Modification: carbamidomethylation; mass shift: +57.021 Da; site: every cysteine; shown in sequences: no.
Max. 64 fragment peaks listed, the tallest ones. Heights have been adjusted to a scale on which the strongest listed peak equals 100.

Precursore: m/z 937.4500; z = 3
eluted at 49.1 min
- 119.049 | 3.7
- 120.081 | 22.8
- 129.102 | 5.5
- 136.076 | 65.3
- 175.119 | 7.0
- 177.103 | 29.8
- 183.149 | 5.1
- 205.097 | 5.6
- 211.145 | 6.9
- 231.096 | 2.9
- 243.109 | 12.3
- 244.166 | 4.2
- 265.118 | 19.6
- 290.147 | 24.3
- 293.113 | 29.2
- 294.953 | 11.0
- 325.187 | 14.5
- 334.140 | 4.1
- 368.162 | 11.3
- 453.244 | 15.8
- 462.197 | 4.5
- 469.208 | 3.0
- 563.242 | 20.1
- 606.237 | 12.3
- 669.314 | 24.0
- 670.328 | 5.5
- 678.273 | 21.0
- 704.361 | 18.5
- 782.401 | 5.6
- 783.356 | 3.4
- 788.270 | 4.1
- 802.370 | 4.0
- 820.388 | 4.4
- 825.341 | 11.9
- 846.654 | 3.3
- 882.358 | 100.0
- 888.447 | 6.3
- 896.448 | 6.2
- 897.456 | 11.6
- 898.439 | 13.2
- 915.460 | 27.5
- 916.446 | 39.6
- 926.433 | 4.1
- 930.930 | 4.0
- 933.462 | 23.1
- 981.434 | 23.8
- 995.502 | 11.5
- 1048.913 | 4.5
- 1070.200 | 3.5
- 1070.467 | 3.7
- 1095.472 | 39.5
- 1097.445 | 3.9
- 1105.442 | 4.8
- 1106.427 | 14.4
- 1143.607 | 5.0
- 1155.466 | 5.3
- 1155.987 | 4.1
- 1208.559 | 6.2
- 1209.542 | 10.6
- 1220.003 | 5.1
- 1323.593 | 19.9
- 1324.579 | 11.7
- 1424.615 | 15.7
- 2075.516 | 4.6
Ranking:
1) QTKEGEFIPLNQTDINVGFDTGDDR with an M+1 precursor 90%
Share of listed intensity explained: 58% | Bonds covered: 15 of 24 | Protein: G protein-activated inward rectifier potassium channel 4 (KCNJ5, P48544) | Position in protein: 243-267 | Organism: Homo sapiens | Precursor neutral mass: 2809.328 Da (M+1 peak) | Order taken from the database: Q1-F7, P9-L10, N11-Q12, G22-D23
Ions assigned: y8 at 882.358, b8-17 at 916.446, y10 at 1095.472, internal-GF-28 at 177.103, b8-18 at 915.460, y2 at 290.147, y9 at 981.434, b8 at 933.462, imm(F) at 120.081, y6 at 678.273, y5 at 563.242, y12 at 1323.593, internal-PLNQ at 453.244, y13 at 1424.615, internal-PLN at 325.187, internal-NQ at 243.109, y7 at 825.341, y1 at 175.119, internal-IP at 211.145, y11 at 1208.559, internal-GF at 205.097, internal-IP-28 at 183.149, b10 at 1143.607, y4 at 462.197, b7 at 820.388, internal-GEF at 334.140, b7-18 at 802.370

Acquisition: Taxonomy: Homo sapiens. Cleaved with trypsin. How were the ions fragmented? By HCD.